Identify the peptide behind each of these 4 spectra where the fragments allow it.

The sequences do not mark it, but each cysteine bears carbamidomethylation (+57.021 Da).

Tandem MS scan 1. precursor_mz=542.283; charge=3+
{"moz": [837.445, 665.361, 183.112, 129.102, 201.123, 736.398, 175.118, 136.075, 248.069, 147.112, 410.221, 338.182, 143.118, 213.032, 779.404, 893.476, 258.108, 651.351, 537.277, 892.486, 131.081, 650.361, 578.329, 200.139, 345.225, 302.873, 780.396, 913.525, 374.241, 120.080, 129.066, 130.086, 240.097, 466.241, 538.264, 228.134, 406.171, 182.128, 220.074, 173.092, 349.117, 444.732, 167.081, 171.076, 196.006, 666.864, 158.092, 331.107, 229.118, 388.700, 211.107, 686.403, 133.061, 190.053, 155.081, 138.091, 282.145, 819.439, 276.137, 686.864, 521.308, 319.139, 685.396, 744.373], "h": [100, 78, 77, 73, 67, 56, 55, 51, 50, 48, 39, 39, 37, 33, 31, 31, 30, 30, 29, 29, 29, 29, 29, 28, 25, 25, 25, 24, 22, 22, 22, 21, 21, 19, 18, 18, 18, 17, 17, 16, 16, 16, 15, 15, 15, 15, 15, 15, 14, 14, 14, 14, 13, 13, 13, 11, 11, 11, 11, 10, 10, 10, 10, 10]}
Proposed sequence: Q(deam)VAGTM(ox)KLELAQYR - 0.75 / QVAGTM(ox)KLELAQ(deam)YR - 0.10
Same sequence; the site is what is uncertain.
Ions assigned for the leading candidate: 136.075 [imm(Y)], 158.092 [y1-NH3], 175.118 [y1], 201.123 [a2], 211.107 [b2-H2O], 228.134 [int(VAG)], 229.118 [b2], 282.145 [b3-H2O], 338.182 [y2], 466.241 [y3], 537.277 [y4], 650.361 [y5], 779.404 [y6], 892.486 [y7]

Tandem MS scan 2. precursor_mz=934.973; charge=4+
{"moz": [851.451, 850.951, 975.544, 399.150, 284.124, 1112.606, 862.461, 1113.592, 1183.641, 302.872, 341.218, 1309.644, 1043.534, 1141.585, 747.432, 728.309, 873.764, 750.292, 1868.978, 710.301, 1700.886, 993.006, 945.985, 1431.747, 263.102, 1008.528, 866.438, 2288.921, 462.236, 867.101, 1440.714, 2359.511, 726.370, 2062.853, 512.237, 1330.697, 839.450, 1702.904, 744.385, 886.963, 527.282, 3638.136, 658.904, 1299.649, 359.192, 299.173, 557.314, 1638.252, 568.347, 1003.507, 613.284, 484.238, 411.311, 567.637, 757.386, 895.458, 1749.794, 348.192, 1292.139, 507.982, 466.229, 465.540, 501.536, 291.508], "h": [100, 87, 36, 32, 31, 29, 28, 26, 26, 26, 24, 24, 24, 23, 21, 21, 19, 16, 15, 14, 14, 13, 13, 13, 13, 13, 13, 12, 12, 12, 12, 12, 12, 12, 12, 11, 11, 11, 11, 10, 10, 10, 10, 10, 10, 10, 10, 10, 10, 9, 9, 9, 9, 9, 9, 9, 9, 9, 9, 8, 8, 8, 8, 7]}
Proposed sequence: GSITSVQAIYVPADDLTDPAPATTFAHLDATTVLSR and a sodium ion in place of a proton (+21.982 Da), position not fixed by the fragments - 0.40
Ions assigned: 284.124 [int(PAD)], 299.173 [int(VQA)], 348.192 [int(AIY)], 359.192 [b4], 399.150 [int(PADD)], 512.237 [int(PADDL)], 527.282 [b6-H2O], 567.637 [y16+++], 613.284 [int(PADDLT)], 726.370 [b8-H2O], 744.385 [b8], 747.432 [y7], 839.450 [b9-H2O], 850.951 [y16++], 851.451 [y16++ M+1], 862.461 [y8], 975.544 [y9], 1003.507 [y19++], 1112.606 [y10], 1183.641 [y11], 1309.644 [y25++], 1330.697 [y12], 1431.747 [y13], 1440.714 [y27++], 1700.886 [y16], 1868.978 [y18]

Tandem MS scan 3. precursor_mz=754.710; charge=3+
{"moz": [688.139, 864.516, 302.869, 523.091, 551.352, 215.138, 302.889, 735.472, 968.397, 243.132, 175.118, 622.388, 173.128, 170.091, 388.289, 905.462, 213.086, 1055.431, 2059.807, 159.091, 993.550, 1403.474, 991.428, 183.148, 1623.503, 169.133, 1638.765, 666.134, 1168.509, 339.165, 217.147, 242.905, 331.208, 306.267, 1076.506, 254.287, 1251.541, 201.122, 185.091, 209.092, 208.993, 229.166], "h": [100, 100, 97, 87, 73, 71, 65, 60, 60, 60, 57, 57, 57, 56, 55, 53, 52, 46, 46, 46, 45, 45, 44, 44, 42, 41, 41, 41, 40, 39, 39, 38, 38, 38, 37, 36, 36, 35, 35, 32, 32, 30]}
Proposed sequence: ADLEM(ox)QIESLTEELAYLKK plus a sodium ion in place of a proton (+21.982 Da), site not determined - 0.90
Ions assigned: 388.289 [y3], 551.352 [y4], 622.388 [y5], 735.472 [y6], 864.516 [y7], 968.397 [b8], 991.428 [b9-CH4SO], 993.550 [y8], 1055.431 [b9], 1168.509 [b10], 1251.541 [b11-H2O]

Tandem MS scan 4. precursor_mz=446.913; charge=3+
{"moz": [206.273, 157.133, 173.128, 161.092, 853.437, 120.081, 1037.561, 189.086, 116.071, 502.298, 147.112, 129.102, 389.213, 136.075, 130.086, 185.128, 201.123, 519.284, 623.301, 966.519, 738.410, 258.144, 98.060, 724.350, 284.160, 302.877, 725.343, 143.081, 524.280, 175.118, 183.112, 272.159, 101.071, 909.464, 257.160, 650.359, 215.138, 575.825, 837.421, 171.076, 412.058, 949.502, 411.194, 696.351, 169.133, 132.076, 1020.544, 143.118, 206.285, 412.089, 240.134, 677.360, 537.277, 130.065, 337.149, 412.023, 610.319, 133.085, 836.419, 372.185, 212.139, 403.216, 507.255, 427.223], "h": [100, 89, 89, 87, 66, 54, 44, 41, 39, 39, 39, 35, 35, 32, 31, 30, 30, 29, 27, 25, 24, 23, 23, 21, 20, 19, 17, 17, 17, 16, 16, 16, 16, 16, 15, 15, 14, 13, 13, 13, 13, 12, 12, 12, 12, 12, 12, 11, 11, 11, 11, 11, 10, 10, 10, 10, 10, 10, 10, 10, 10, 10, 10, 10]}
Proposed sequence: TSIAIDTIINQK and a sodium ion in place of a proton (+21.982 Da), position not fixed by the fragments - 0.90
Ions assigned: 101.071 [imm(Q)], 129.102 [y1-H2O], 130.086 [y1-NH3], 147.112 [y1], 161.092 [a2], 171.076 [b2-H2O], 189.086 [b2], 257.160 [y2-H2O], 258.144 [y2-NH3], 272.159 [int(SIA)], 284.160 [b3-H2O], 372.185 [y3-NH3], 389.213 [y3], 427.223 [y7++], 502.298 [y4], 519.284 [y9++], 575.825 [y10++], 623.301 [b6], 696.351 [a7], 724.350 [b7], 836.419 [y7-NH3], 853.437 [y7], 949.502 [y8-NH3], 966.519 [y8], 1037.561 [y9]

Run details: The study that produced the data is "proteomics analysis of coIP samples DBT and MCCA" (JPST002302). The sample was taken from Mus musculus. Proteins were subjected to digestion with trypsin. Peptides were fragmented with HCD and the spectra were recorded on Q Exactive.